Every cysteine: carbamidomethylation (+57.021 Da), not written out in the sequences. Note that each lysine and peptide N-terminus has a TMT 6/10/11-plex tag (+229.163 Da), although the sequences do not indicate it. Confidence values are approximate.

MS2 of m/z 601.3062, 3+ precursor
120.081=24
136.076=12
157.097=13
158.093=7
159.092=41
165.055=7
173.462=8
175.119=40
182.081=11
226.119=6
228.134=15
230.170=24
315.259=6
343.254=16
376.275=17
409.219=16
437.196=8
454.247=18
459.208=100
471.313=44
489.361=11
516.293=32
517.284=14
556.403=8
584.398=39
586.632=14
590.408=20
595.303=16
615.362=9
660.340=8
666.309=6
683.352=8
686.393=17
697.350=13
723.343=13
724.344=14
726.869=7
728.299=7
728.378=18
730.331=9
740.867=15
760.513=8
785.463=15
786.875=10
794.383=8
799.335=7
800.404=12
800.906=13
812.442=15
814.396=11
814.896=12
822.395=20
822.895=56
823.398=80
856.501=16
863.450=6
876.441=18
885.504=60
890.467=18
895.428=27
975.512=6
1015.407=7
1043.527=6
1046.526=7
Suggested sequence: LQIWDTAGQESFR with a sodium ion in place of a proton (+21.982 Da); the site is not settled
Posterior probability: 90%
Neutral mass: 1800.897 Da
Ions assigned:
- 471.313: b2
- 159.092: imm W
- 175.119: y1
- 584.398: b3
- 895.428: y8
- 230.170: whole tag
- 120.081: imm F
- 890.467: b5-NH3
- 343.254: b1
- 595.303: prec-H2O^3
- 409.219: y3
- 723.343: y6
- 730.331: y12^2
- 556.403: a3
- 794.383: y7
- 1015.407: y9-NH3
- 158.093: y1-NH3
- 315.259: a1

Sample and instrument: Derived from Homo sapiens. Recorded for this sample: material: sperm from semen; clinical group: normal. Cleaved with trypsin. The measurements used Orbitrap Fusion as the mass spectrometer and HCD for fragmentation.